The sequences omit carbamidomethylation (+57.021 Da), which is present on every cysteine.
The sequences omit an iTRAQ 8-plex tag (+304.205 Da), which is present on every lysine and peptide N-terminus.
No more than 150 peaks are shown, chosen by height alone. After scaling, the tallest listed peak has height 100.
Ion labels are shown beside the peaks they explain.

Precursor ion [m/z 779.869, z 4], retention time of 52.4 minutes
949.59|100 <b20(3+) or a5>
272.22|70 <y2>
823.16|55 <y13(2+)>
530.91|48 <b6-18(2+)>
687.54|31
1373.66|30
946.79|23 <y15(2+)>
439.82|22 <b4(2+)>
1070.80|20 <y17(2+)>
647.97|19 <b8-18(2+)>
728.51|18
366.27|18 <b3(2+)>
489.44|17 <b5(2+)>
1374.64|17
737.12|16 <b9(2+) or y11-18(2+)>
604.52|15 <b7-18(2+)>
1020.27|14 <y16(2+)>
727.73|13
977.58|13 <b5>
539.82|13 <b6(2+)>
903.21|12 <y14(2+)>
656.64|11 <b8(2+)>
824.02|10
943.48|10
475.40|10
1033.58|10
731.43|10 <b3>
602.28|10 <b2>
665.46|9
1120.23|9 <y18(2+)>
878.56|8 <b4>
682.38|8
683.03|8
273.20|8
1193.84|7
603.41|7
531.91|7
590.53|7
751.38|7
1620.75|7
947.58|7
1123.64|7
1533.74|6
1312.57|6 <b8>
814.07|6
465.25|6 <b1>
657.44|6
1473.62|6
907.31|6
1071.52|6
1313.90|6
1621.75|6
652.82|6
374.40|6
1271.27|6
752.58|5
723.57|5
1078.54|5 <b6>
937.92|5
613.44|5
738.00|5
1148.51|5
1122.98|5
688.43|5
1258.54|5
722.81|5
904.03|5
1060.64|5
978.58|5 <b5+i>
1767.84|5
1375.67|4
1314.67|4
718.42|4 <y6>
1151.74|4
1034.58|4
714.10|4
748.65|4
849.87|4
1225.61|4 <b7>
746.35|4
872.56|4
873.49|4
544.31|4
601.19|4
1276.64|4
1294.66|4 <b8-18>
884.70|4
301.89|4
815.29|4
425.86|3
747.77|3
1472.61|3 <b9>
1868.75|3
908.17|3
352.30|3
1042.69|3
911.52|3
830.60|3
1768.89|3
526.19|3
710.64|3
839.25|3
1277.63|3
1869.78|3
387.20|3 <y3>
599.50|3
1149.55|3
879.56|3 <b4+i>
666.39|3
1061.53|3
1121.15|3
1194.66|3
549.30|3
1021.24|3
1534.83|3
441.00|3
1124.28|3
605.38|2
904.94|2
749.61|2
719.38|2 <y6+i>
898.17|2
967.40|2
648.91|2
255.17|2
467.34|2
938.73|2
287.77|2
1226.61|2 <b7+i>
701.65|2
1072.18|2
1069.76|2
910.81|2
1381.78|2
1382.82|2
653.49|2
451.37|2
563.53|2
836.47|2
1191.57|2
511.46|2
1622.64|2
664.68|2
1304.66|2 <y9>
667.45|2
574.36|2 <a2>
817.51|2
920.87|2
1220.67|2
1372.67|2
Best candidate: CHEFVTFSCPGADKGPDTDDPR (prob. 99%)
Modified residues: only the fixed ones | Elemental formula: C119[13C]14H202N36[15N]2O44S2 | Theoretical neutral mass: 3115.4589 Da | Protein match: Protein kinase C alpha type (Prkca, P05696) | Location: 78-99 | Measured neutral mass: 3115.447 Da

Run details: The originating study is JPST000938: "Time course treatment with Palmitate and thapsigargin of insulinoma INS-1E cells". Organism: Rattus rattus. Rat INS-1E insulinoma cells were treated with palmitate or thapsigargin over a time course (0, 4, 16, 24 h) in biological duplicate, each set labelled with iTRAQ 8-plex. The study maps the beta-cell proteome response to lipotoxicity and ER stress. Sample details: material: INS-1E insulinoma cells; strain: INS-1E. The proteins had been digested by trypsin. Run on LTQ Orbitrap Velos, fragmented with CID. Fragment m/z values are accurate only to about 0.5.